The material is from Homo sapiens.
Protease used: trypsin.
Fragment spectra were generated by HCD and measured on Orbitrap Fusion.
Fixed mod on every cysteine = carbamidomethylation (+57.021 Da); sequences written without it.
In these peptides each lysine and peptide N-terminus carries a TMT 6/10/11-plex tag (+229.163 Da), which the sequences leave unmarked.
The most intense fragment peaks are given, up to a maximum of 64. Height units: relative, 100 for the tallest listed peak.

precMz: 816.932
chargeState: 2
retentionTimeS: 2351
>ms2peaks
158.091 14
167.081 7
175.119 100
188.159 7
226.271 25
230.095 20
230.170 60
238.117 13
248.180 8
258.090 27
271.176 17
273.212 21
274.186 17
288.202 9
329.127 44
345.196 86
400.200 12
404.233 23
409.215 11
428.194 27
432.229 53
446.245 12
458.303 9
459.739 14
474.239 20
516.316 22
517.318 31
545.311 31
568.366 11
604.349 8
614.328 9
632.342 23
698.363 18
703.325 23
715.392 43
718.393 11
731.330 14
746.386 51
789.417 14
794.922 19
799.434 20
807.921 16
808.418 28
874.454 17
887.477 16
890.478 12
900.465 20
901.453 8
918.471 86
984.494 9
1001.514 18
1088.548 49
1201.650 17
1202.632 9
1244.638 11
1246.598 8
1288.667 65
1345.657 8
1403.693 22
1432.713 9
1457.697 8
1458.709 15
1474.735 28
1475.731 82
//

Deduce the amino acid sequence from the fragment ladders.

With m/z 816.932 and charge 2+, the precursor has a neutral mass of 1631.849 Da.

y fragments, read from the C-terminus, starting with one water and one proton (19.018):
y1 175.119: +156.101 = R
y2 288.202: +113.083 = L/I
y4 458.303: +170.101 = a gap (could be A + V, or G + L/I, in either order)
y6 715.392: +257.089 = a gap (could be C(+57.02) + P, or E + Q, in either order)
y8 887.477: +172.085 = a gap (could be A + T, in either order)
y9 1001.514: +114.037 = N
y10 1088.548: +87.034 = S
y12 1288.667: +200.119 = a gap (could be L/I + S, or T + V, in either order)
End of the y ladder to MH+: 344.19 = D with the terminal +229.16

b series | from N-terminus | start H+ (1.007):
b1 345.196: +344.189 = D with the terminal +229.16
b2 432.229: +87.033 = S
b3 545.311: +113.082 = L/I
b4 632.342: +87.031 = S
b5 746.386: +114.044 = N
b7 918.471: +172.085 = a gap (could be A + T, in either order)
b ion 1246.598: +328.127 = an open gap
b ion 1345.657: +99.059 = V
Last b -> MH+ - H2O (whole peptide): 269.19 = a gap (could be L/I + R, in either order)

Given the precursor mass, the b ion at 1246.598 and the y ion at 458.303 break bonds that are 71.04 apart: A

These singly charged ions give only part of the sequence: DSLSN[gap 172.085][gap 257.089]AVLR. Leu and Ile weigh the same, so both are written L.

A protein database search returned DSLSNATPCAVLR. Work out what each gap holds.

172.085 = AT (calculated 172.085)
257.089 = PC[Carbamidomethyl] (calculated 257.083)
The peptide's calculated mass is 1631.850 Da.

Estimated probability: 99%
What each peak is:
* 175.119 = y1
* 288.202 = y2
* 458.303 = y4
* 715.392 = y6
* 887.477 = y8
* 1001.514 = y9
* 1088.548 = y10
* 1288.667 = y12
* 345.196 = b1
* 432.229 = b2
* 545.311 = b3
* 632.342 = b4
* 746.386 = b5
* 918.471 = b7
* 1246.598 = b10
* 1345.657 = b11
* 158.091 = y1-NH3
* 271.176 = y2-NH3
* 698.363 = y6-NH3
* 984.494 = y9-NH3
* 614.328 = b4-H2O
* 900.465 = b7-H2O
* 901.453 = b7-NH3
* 404.233 = a2
* 517.318 = a3
* 604.349 = a4
* 718.393 = a5
* 890.478 = a7
* 807.921 = precursor-H2O 2+
* 808.418 = precursor-NH3 2+
* 230.095 = int. PC-CO
* 258.090 = int. PC
* 329.127 = int. PCA
* 428.194 = int. PCAV
* 230.170 = whole tag